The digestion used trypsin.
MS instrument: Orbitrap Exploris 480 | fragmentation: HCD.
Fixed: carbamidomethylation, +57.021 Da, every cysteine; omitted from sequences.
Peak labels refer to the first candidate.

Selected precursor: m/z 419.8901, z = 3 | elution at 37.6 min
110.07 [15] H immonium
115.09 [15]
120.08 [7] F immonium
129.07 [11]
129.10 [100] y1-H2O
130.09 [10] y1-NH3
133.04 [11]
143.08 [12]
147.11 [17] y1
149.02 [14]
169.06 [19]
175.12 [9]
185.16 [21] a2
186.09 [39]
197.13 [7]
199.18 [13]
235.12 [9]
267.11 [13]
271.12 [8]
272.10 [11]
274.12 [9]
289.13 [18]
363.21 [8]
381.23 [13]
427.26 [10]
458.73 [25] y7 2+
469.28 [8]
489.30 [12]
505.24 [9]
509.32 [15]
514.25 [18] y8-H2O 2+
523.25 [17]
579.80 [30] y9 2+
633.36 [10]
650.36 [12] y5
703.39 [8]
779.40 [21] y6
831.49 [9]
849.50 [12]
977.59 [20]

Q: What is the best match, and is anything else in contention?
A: VLEHEEAFRK
Probability: 99%

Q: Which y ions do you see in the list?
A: y1, y5, y6, y7 and y9.

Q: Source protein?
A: Penicillin-binding protein (dacC, Q1MB35, Rhizobium johnstonii), residues 47 to 56 (not unique: other genes encoding it, 17).